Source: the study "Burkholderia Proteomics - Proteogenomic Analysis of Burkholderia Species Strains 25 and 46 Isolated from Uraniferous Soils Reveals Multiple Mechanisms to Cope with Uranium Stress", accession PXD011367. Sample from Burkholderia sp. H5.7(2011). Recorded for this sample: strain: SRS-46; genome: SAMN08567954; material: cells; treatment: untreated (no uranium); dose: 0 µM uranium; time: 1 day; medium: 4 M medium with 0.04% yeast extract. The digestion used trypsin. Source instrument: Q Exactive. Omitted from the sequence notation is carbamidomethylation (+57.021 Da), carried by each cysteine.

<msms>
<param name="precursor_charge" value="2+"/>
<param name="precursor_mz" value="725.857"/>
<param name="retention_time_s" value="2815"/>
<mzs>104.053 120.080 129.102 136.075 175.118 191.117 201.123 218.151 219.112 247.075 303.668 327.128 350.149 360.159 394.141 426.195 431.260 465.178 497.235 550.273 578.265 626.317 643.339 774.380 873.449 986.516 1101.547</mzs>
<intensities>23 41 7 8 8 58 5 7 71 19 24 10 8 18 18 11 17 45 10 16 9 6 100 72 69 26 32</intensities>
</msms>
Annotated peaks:
y2: 218.151
y4: 431.260
y6: 643.339
y7: 774.380
y8: 873.449
y9: 986.516
y10: 1101.547
b2: 219.112
b3: 350.149
b4: 465.178
b5: 578.265
y1-H2O: 129.102
y2-NH3: 201.123
y6-NH3: 626.317
a2: 191.117
MD internal: 247.075
PDN internal: 327.128
MDI internal: 360.159
FMD internal: 394.141
PDNV internal: 426.195
PDNVA internal: 497.235
imm M: 104.053
imm F: 120.080
Peptide call: AFMDIVMPDNVAK
Posterior probability: 0.99
PTMs: none; Chemical formula: C64H103N15O19S2; Theoretical neutral mass: 1449.6996 Da; Matched intensity: 92%; Cleavages seen: 8 of 12; Residues whose order the peaks leave open: A1-F2, P8-D9, N10-V11, A12-K13